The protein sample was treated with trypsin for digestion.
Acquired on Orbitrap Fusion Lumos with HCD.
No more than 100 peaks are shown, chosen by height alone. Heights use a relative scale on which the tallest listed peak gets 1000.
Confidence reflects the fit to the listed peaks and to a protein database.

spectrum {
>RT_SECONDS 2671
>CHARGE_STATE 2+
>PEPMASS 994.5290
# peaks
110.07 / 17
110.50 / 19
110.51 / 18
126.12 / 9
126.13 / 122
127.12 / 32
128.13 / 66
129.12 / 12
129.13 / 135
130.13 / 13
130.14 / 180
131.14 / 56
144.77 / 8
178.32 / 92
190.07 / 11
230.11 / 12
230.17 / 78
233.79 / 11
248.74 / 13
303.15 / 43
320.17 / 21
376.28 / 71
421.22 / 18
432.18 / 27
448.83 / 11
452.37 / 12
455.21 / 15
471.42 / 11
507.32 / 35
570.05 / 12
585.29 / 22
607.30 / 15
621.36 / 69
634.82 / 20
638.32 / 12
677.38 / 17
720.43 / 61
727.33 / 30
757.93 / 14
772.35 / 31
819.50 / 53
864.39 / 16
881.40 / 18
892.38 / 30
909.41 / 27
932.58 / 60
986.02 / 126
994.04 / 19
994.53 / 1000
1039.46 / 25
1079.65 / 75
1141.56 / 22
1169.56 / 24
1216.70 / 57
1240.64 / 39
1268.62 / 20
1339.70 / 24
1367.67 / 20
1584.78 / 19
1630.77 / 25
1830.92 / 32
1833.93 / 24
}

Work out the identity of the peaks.
376.28 -> y1 | 507.32 -> y2 | 621.36 -> y3 | 720.43 -> y4 | 819.50 -> y5 | 932.58 -> y6 | 1079.65 -> y7 | 1216.70 -> y8 | 677.38 -> y9^2 | 320.17 -> b2 | 772.35 -> b5 | 909.41 -> b6 | 455.21 -> b6^2 | 1169.56 -> b8 | 585.29 -> b8^2 | 1268.62 -> b9 | 634.82 -> b9^2 | 303.15 -> b2-NH3 | 432.18 -> b3-NH3 | 892.38 -> b6-NH3 | 1039.46 -> b7-NH3 | 421.22 -> a3 | 1240.64 -> a9 | 986.02 -> p-NH3^2 | 994.53 -> p^2 | 110.07 -> imm. H | 230.17 -> whole tag | 126.12 -> reporter ion | 126.13 -> reporter ion | 127.12 -> reporter ion | 128.13 -> reporter ion | 129.13 -> reporter ion | 130.13 -> reporter ion | 130.14 -> reporter ion | 131.14 -> reporter ion

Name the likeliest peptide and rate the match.
YREWHHFLVVNMK[+229.1629] - firm